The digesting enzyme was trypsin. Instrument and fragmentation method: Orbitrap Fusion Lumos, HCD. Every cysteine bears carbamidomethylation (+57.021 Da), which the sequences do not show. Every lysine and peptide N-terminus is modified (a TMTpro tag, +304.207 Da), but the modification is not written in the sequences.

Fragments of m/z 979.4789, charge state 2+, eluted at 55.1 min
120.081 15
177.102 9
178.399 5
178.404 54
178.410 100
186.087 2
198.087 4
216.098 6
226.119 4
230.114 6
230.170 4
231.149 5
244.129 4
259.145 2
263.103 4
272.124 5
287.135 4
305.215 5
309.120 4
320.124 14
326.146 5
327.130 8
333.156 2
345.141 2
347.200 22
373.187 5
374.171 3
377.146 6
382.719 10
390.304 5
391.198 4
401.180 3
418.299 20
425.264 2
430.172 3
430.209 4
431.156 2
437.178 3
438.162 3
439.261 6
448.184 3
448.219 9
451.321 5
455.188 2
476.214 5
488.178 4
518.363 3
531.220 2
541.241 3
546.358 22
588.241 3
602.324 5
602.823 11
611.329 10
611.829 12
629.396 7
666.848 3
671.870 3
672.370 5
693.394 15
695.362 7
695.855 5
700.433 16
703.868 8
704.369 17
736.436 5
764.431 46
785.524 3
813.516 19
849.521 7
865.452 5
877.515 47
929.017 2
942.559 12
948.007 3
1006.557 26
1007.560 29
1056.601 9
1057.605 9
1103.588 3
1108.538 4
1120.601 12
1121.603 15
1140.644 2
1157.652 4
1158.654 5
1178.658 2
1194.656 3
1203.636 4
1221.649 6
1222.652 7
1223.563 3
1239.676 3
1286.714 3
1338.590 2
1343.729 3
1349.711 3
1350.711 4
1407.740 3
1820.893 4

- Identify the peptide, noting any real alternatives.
  LQM[Oxidation]AIENTQGFDGVD - 0.99

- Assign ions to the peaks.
  b(1) 418.299, b(2) 546.358, b(3) 693.394, b(4) 764.431, b(5) 877.515, b(6) 1006.557, b(7) 1120.601, b(8) 1221.649, b(9) 1349.711, y(3)-18 272.124, b(3)-64 629.396, b(4)-64 700.433, b(5)-64 813.516, b(6)-64 942.559, b(7)-64 1056.601, b(8)-64 1157.652, b(8)-18 1203.636, a(1) 390.304, a(2) 518.363, a(4) 736.436, a(5) 849.521, TQG internal 287.135, GFD internal 320.124, ENT-18 internal 327.130, QGF internal 333.156, ENT internal 345.141, GFDG internal 377.146, NTQG internal 401.180, QGFD internal 448.184, imm. F 120.081, tag ion 305.215, b(6) isotope 1007.560, b(7)-64 isotope 1057.605, b(7) isotope 1121.603, b(8)-64 isotope 1158.654, b(8) isotope 1222.652, b(9) isotope 1350.711

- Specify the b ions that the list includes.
  b1, b2, b3, b4, b5, b6, b7, b8 and b9.